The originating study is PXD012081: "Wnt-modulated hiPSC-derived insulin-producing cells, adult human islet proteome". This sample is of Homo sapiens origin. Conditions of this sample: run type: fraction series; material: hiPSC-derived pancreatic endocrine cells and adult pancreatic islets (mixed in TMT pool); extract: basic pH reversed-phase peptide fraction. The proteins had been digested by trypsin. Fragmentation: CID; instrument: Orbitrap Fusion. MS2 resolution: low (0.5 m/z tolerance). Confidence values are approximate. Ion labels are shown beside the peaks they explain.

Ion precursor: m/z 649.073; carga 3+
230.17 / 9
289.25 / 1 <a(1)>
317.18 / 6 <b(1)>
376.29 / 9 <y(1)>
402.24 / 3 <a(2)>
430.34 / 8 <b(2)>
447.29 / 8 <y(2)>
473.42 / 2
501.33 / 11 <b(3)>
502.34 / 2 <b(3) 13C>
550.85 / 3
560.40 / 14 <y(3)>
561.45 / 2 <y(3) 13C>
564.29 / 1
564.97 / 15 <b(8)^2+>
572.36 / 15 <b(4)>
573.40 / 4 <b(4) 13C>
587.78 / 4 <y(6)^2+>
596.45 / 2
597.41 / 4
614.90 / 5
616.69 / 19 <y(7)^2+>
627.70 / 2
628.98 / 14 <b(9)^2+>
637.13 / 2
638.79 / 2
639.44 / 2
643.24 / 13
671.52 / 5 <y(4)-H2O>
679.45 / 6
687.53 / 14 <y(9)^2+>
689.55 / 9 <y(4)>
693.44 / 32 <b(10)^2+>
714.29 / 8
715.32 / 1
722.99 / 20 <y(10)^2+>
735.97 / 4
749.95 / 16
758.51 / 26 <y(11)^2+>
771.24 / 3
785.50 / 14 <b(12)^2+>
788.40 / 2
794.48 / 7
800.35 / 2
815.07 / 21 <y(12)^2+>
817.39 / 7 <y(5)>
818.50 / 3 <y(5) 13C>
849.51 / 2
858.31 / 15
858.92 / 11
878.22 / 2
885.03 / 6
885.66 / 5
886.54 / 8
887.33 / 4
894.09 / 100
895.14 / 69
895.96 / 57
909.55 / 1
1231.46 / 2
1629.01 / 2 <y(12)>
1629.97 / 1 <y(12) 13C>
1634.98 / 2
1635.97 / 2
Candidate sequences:
  (+229.16)-SLAAAAGK(+229.16)QELAK(+229.16) - 99%
Modified residues: a TMT 6/10/11-plex tag on the N-terminus, a TMT 6/10/11-plex tag on K8 and a TMT 6/10/11-plex tag on K13; Chemical formula: C78[13C]12H156N19[15N]3O24; Theoretical neutral mass: 1944.1976 Da; Explained intensity: 43%; Cleavages seen: 11 of 12; Organism: Homo sapiens; Precursor neutral mass: 1944.197 Da; Order taken from the database: none